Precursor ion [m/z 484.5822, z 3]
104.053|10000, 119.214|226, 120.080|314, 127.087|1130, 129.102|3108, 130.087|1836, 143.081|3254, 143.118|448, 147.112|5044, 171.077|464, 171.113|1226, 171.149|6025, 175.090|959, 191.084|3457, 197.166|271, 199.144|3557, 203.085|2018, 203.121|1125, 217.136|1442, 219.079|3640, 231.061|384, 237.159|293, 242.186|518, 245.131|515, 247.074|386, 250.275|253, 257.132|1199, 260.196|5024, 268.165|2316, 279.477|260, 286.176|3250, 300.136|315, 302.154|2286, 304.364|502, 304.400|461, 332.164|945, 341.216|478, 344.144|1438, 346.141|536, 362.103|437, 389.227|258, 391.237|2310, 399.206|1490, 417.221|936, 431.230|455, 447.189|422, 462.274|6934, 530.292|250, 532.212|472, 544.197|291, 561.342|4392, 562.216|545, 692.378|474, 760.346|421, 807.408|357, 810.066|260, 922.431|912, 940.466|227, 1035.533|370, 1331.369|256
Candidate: VVAM[Oxidation]IDDMVAMLK (firm)
Modified residues: oxidation on M4
Formula: C62H110N14O19S3
Precursor error: +1.0 ppm
Share of listed intensity explained: 79%
Bond coverage: 9 of 12
Precursor neutral mass: 1450.725 Da
Order taken from the database: A3-I5
Peak labels: 104.05 [M immonium], 129.10 [y_1-18], 130.09 [y_1-17], 143.12 [int(VA-28)], 147.11 [y_1], 171.11 [int(VA)], 171.15 [a_2], 175.09 [int(AM-28)], 191.08 [int(AM[Oxidation]-28)], 199.14 [b_2], 203.09 [int(AM)], 217.14 [int(ML-28)], 219.08 [int(AM[Oxidation])], 231.06 [int(DD)], 242.19 [a_3], 245.13 [int(ML)], 247.07 [int(DM)], 260.20 [y_2], 302.15 [int(MVA)], 332.16 [int(AM[Oxidation]I)], 344.14 [int(IDD)], 346.14 [int(DMV)], 362.10 [int(DDM)], 391.24 [y_3], 399.21 [b_4-18], 431.23 [int(VAM[Oxidation]I)], 447.19 [int(AM[Oxidation]ID)], 462.27 [y_4], 561.34 [y_5], 692.38 [y_6], 760.35 [b_7], 807.41 [y_7], 922.43 [y_8]

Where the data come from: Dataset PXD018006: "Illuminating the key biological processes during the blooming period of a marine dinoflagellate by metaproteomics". Derived from Prorocentrum donghaiense. Experimental condition: material: cells (field phytoplankton); setting: coastal sea, dinoflagellate bloom area; extract: tryptic peptides, high-pH reversed-phase fraction. Protein digestion was performed with trypsin. The mass spectrometer used was Q Exactive HF, with HCD as the fragmentation method.